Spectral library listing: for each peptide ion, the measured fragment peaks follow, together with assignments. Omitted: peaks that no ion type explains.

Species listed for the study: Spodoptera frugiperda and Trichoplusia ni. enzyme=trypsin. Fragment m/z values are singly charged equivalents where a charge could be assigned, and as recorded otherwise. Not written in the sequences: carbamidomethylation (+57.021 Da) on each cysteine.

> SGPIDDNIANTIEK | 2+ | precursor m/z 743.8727
[117.0661 6] [a2]
[129.1022 38] [y1-H2O]
[130.0863 25] [y1-NH3]
[145.0606 8] [b2]
[147.1126 47] [y1]
[224.1023 8] [b3-H2O]
[242.1133 84] [b3]
[258.1447 49] [y2-H2O]
[268.1654 8] [GPI internal]
[269.1244 8] [ANT-H2O internal]
[276.1560 43] [y2]
[287.1346 17] [ANT internal]
[326.1701 43] [PID internal]
[327.2031 45] [a4]
[343.1618 9] [DNI internal]
[345.1035 16] [DDN internal]
[355.1979 9] [b4]
[371.2287 8] [y3-H2O]
[383.1904 13] [GPID internal]
[389.2383 25] [y3]
[400.2187 6] [IANT internal]
[441.1981 15] [PIDD internal]
[452.2136 9] [b5-H2O]
[470.2283 11] [b5]
[490.2872 33] [y4]
[555.2411 10] [PIDDN internal]
[567.2369 8] [b6-H2O]
[585.2495 6] [b6]
[587.3058 6] [y5-NH3]
[604.3320 30] [y5]
[668.3236 6] [PIDDNI internal]
[675.3664 73] [y6]
[788.4499 23] [y7]
[812.3806 6] [b8]
[902.4927 28] [y8]
[1115.5234 15] [y10-NH3]
[1132.5468 100] [y10]
[1245.6302 23] [y11]
[1342.6873 15] [y12]
Match confidence: high

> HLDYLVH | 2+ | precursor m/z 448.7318
[110.0716 100] [imm H]
[136.0758 17] [imm Y]
[138.0661 3] [y1-H2O]
[156.0768 46] [y1]
[223.1553 11] [a2]
[237.1351 2] [y2-H2O]
[251.1503 11] [b2]
[255.1459 6] [y2]
[279.0974 4] [DY internal]
[348.1660 5] [b3-H2O]
[366.1772 5] [b3]
[392.1812 6] [LDY internal]
[501.2419 2] [a4]
[529.2396 7] [b4]
[531.2969 2] [y4]
[614.3271 2] [a5]
[642.3234 4] [b5]
Match confidence: fairly high

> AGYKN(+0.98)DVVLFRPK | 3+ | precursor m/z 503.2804
[112.0872 3] [imm R-NH3]
[120.0810 13] [imm F]
[129.0660 3] [b2]
[129.1024 48] [y1-H2O]
[130.0865 5] [y1-NH3]
[136.0757 23] [imm Y]
[147.1127 9] [y1]
[185.1649 6] [VL-CO internal]
[213.1598 2] [VL internal]
[226.1547 3] [y2-H2O]
[244.1655 11] [y2]
[292.1304 3] [b3]
[292.1659 8] [YK internal]
[304.1770 12] [FR internal]
[330.1295 6] [N(+0.98)DV internal]
[359.1560 5] [KN(+0.98)D internal]
[383.2408 3] [y3-NH3]
[400.2690 9] [y3]
[417.2608 18] [LFR internal]
[420.2253 6] [b4]
[429.1974 3] [N(+0.98)DVV internal]
[458.2255 17] [KN(+0.98)DV internal]
[516.3295 3] [VLFR internal]
[517.2408 2] [b5-H2O]
[522.2180 2] [YKN(+0.98)D internal]
[530.3095 5] [y4-NH3]
[535.2514 3] [b5]
[547.3349 70] [y4]
[632.2674 5] [b6-H2O]
[643.3926 8] [y5-NH3]
[650.2774 35] [b6]
[660.4189 100] [y5]
[721.3520 7] [a7]
[731.3353 6] [b7-H2O]
[742.4611 2] [y6-NH3]
[749.3457 37] [b7]
[759.4866 20] [y6]
[848.4123 7] [b8]
[1088.6082 3] [y9]
Match confidence: high